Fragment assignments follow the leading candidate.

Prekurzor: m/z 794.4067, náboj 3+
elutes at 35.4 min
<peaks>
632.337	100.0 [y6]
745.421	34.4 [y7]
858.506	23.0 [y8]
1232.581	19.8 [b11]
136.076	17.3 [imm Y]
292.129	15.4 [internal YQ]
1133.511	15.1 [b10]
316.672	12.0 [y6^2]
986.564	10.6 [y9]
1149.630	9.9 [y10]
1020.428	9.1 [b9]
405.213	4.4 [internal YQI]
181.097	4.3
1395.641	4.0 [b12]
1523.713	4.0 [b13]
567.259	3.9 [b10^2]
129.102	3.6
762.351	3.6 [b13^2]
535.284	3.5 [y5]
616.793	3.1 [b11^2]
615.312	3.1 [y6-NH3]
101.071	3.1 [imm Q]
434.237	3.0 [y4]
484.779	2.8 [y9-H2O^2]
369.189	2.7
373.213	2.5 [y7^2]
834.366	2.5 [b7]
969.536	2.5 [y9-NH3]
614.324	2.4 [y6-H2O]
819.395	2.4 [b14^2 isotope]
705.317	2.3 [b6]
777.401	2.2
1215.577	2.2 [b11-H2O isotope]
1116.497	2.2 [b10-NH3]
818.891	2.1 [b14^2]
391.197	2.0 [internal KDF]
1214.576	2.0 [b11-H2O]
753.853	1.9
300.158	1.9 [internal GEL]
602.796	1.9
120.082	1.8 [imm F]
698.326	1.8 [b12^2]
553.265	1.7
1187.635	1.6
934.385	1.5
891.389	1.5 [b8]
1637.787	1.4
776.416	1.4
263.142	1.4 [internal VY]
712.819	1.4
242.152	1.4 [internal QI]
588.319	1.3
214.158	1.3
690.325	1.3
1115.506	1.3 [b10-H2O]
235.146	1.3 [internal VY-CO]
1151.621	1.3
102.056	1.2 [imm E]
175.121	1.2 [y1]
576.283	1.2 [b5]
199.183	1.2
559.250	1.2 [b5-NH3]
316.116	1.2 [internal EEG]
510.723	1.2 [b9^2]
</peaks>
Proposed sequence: AKDFNEEGELVYQIIPTTTGR (prob. 99%)
PTMs: none; Elemental formula: C105H165N27O36; Mass error: +3.0 ppm; Bonds covered: 14 of 20; Protein match: DNA-directed RNA polymerase subunit beta' (rpoC, F0RA29); Organism: Cellulophaga lytica; Measured neutral mass: 2380.198 Da; Order not fixed by the main ion series: A1-N5, T18-G20

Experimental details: Organisms in this study: Cellulophaga lytica and Pseudosulfitobacter pseudonitzschiae. Sample conditions: material: cells from agar colonies; medium: RMAR agar (1.2% agar). Enzymatic digestion was performed using trypsin. Mass spectrometer Orbitrap Exploris 480, fragmentation HCD.